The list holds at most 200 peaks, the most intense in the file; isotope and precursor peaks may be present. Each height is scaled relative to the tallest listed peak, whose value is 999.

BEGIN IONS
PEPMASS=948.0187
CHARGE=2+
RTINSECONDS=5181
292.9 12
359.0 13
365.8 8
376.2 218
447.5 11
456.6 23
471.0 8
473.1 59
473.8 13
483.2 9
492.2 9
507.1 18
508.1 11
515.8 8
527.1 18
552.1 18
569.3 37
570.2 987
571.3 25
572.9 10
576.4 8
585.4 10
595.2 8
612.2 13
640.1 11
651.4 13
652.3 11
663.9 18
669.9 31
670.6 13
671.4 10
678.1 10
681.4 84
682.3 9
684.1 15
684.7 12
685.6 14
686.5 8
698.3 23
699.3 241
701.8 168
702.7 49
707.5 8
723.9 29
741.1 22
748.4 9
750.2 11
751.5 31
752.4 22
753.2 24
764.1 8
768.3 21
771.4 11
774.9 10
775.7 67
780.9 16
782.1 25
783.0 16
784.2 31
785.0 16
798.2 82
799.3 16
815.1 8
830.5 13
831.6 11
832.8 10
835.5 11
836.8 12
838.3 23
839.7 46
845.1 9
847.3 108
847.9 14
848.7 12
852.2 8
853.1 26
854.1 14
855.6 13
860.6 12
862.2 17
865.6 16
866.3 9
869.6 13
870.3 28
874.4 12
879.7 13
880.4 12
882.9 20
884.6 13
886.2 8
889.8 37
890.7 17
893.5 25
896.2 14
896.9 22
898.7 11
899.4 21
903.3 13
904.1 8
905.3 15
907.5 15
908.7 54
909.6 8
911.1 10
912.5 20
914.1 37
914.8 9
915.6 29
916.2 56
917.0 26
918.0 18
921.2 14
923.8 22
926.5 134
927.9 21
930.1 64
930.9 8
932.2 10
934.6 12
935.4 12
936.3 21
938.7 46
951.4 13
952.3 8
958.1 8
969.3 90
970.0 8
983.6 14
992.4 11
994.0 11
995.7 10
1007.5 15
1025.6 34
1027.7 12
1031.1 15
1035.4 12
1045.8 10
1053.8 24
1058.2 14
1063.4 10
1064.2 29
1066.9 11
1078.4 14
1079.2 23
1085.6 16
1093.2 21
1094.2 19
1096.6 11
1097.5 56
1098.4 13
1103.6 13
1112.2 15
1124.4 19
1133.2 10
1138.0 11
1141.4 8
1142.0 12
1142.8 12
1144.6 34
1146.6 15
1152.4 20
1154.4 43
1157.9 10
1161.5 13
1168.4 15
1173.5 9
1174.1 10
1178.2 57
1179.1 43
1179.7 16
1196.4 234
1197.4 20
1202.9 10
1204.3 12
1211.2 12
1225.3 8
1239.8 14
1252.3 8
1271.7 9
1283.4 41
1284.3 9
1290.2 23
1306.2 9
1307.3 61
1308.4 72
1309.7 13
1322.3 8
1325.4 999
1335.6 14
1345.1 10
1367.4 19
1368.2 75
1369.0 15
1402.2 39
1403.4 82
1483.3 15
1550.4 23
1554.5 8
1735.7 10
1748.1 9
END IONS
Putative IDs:
#1 NSPLSIEEVQVEPPK(+229.16) - 99%
PTMs: a TMT 6/10/11-plex tag on K15
Formula: C81[13C]4H140N19[15N]O28
Mass error: -1.2 ppm
Explained intensity: 53%
Bonds covered: 10 of 14
Protein match: Alcohol dehydrogenase 6A (class V) (Adh6a, E9Q5Z6)
Position in protein: 19-33
Precursor neutral mass: 1894.023 Da
Order taken from the database: N1-S2, P3-I6
Peak annotations:
376.2: y1+
473.1: y2+
570.2: y3+
699.3: y4+
798.2: y5+
926.5: y6+
1025.6: y7+
1154.4: y8+
1283.4: y9+
847.3: y13++
741.1: b7+
870.3: b8+
969.3: b9+
1097.5: b10+
1196.4: b11+
1325.4: b12+
681.4: y4-H2O+
853.1: b8-NH3+
1308.4: b12-NH3+
571.3: y3+ iso1
682.3: y4-H2O+ iso1
799.3: y5+ iso1
854.1: b8-NH3+ iso1
1098.4: b10+ iso1
1197.4: b11+ iso1
1284.3: y9+ iso1

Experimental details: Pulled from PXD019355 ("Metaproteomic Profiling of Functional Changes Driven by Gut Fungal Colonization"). Species: Mus musculus. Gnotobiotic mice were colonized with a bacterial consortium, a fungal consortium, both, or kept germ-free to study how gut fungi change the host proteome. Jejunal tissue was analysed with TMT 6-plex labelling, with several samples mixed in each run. Cleavage enzyme: trypsin. The instrument in this experiment was Orbitrap Fusion Lumos; ions were fragmented by CID. Fragment masses are of low resolution, good to about 0.5 m/z.